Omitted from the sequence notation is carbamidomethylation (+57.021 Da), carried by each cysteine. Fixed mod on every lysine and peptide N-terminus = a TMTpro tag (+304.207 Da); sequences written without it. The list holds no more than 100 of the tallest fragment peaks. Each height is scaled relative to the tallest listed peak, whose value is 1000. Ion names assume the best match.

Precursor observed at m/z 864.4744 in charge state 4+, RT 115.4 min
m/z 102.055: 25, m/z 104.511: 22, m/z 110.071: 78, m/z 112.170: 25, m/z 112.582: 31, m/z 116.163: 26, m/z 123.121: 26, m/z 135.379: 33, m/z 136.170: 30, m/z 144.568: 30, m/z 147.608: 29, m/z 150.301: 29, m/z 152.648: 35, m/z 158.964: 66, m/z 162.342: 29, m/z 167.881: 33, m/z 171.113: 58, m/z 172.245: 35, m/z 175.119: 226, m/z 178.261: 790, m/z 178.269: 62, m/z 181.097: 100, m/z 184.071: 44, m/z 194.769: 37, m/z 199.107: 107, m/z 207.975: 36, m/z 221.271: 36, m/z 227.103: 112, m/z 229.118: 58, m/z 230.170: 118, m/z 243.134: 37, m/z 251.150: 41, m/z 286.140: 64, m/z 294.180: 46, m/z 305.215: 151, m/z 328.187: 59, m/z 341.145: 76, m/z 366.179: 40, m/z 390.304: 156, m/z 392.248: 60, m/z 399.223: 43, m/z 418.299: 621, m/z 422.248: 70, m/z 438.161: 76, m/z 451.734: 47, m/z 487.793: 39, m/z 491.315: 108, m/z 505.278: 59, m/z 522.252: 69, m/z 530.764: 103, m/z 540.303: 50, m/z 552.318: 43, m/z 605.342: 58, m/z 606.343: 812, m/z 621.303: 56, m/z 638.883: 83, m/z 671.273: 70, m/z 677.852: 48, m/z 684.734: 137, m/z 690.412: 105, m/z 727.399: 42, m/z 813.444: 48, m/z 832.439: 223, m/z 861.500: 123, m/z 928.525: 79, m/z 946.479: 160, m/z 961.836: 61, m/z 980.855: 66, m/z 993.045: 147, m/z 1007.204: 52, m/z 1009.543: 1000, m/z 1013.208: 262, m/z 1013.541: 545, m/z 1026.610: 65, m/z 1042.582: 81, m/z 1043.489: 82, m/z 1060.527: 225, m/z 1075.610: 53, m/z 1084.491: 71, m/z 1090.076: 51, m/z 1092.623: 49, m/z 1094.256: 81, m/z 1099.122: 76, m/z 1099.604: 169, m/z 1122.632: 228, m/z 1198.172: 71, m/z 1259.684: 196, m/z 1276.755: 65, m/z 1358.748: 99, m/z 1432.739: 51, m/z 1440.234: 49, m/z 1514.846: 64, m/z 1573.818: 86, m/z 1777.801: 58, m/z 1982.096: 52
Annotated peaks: y9 = 1009.54; b3 = 606.34; y10 = 1122.63; y1 = 175.12; b7 = 1060.53; b5 = 832.44; y11 = 1259.68; b6 = 946.48; whole tag = 305.22; y18(2+) = 993.05; b2 = 491.32; y12 = 1358.75; b7-NH3 = 1043.49; y19(2+) = 1042.58; b28(3+) = 1094.26; y17(2+) = 928.53; imm. H = 110.07; y20(2+) = 1099.12; int PEN = 341.15; y22(2+) = 1198.17; y14 = 1514.85; int EGV = 286.14; b1 = 392.25; y9(2+) = 505.28; int VEV = 328.19; int PTLVE = 540.30; y15-H2O(2+) = 813.44; int VLEG = 399.22; imm. E = 102.06
Putative peptide: SVDPENNPTLVEVLEGVVHLPETVHTAVR
Assignment confidence: 90%
Other candidates: none
Elemental formula: C146[13C]7H249N39[15N]2O49
Mass error: +7.4 ppm
Cleavages seen: 16 of 28
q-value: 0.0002
Source protein: Transportin-3 (Tnpo3, Q6P2B1)
Stretches of unproven order: P4-E5, P8-T9, V13-E15, G16-V17, P21-V28

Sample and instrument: The analysed material came from Mus musculus. Conditions of this sample: material: heart. Enzyme used for proteolysis: trypsin. Spectra were recorded on Orbitrap Fusion Lumos using HCD fragmentation.